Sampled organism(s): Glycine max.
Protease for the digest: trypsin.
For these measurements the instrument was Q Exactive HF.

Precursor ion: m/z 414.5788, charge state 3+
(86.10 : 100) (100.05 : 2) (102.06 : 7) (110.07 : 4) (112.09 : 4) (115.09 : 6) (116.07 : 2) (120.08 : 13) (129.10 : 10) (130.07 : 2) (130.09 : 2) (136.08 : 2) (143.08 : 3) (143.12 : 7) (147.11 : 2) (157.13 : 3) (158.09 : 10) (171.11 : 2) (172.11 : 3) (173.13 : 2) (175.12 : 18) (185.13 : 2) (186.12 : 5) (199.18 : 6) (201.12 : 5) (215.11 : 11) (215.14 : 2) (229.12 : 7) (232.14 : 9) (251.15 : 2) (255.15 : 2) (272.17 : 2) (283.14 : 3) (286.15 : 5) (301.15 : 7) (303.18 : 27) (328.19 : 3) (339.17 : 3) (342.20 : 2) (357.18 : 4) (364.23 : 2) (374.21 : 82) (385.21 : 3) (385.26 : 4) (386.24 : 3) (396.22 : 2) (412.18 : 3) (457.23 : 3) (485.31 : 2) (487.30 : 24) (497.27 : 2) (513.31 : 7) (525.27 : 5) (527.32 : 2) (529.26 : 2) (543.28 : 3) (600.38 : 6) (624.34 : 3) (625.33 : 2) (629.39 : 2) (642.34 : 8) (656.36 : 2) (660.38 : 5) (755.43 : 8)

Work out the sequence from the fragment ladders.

The neutral mass calculated from the precursor m/z 414.5788 and charge 3+ is 1240.715 Da.

y ladder as read from the C-terminus, with water plus a proton (19.018) as the base:
y1 175.12: +156.10 = R
y2 232.14: +57.02 = G
y3 303.18: +71.04 = A
y4 374.21: +71.03 = A
y5 487.30: +113.09 = L/I
y6 600.38: +113.08 = L/I
Subtracting the last y ion from MH+: 641.34 = a stretch of undetermined residues

b series (read from the N-terminus; start 1.007, a proton):
b2 186.12: +185.11 = a gap consistent with G + K
b3 301.15: +115.03 = D
b5 513.31: +212.16 = a gap consistent with L/I + V
b6 642.34: +129.03 = E
b7 755.43: +113.09 = L/I

Combined: [gap 185.11]D[gap 212.16]ELLAAGR. These steps give only the mass of each gap. Any L could be I.

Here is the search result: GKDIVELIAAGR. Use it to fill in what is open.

185.11 Da is GK, whose residues add up to 185.116.
212.16 Da is IV, whose residues add up to 212.152.
Peptide mass: 1240.714 Da (calculated).

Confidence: very strong, 99%
Fragment ions: 175.12 = y1, 232.14 = y2, 303.18 = y3, 374.21 = y4, 487.30 = y5, 600.38 = y6, 186.12 = b2, 301.15 = b3, 513.31 = b5, 642.34 = b6, 755.43 = b7, 158.09 = y1-NH3, 215.11 = y2-NH3, 286.15 = y3-NH3, 357.18 = y4-NH3, 283.14 = b3-H2O, 396.22 = b4-H2O, 485.31 = a5, 115.09 = internal AA-CO, 143.08 = internal AA, 157.13 = internal IA-CO, 185.13 = internal IA, 201.12 = internal DI-CO, 229.12 = internal DI, 328.19 = internal DIV, 342.20 = internal IVE, 457.23 = internal DIVE, 86.10 = imm. L/I, 102.06 = imm. E, 112.09 = imm. R-NH3